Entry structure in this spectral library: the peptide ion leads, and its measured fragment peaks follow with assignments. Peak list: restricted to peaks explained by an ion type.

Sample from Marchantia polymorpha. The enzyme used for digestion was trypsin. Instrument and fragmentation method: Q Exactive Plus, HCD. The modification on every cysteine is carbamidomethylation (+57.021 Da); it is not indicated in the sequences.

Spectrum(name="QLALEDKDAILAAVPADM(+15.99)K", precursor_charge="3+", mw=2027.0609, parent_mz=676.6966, ions=[
    (101.071,4,"a1"),
    (129.102,8,"y1-H2O"),
    (147.112,5,"y1"),
    (157.133,7,"internal LA-CO"),
    (185.128,10,"internal LA"),
    (197.127,9,"internal VP"),
    (214.154,20,"a2"),
    (224.138,4,"b2-H2O"),
    (225.122,3,"b2-NH3"),
    (230.148,4,"y2-CH4SO"),
    (242.149,14,"b2"),
    (244.129,3,"internal DK"),
    (256.164,6,"internal LAA"),
    (284.123,9,"internal PAD"),
    (289.134,8,"y5 2+"),
    (294.148,17,"y2"),
    (295.177,3,"b3-H2O"),
    (296.159,3,"b3-NH3"),
    (313.186,8,"b3"),
    (345.175,4,"y3-CH4SO"),
    (408.260,3,"b4-H2O"),
    (409.175,7,"y3"),
    (431.157,6,"internal PADM(+15.99)"),
    (480.210,5,"y4"),
    (483.746,6,"b9-H2O 2+"),
    (492.749,3,"b9 2+"),
    (513.265,42,"y5-CH4SO"),
    (537.299,3,"b5-H2O"),
    (540.288,3,"b10-H2O 2+"),
    (540.784,4,"b10-NH3 2+"),
    (549.289,4,"b10 2+"),
    (559.250,8,"y5-H2O"),
    (577.262,100,"y5"),
    (597.326,6,"b11-NH3 2+"),
    (605.832,4,"b11 2+"),
    (612.334,7,"y6-CH4SO"),
    (632.354,3,"b12-H2O 2+"),
    (641.354,6,"b12 2+"),
    (652.330,4,"b6-H2O"),
    (670.343,3,"b6"),
    (747.367,15,"y7"),
    (754.406,13,"y8-CH4SO"),
    (818.405,22,"y8"),
    (867.490,5,"y9-CH4SO"),
    (893.958,3,"y17 2+"),
    (896.436,5,"b8-NH3"),
    (931.486,9,"y9"),
    (967.472,12,"b9-NH3"),
    (984.493,11,"b9"),
    (1079.566,4,"b10-H2O"),
    (1080.554,12,"b10-NH3"),
    (1097.580,10,"b10")
])
Confidence: almost certain, 99%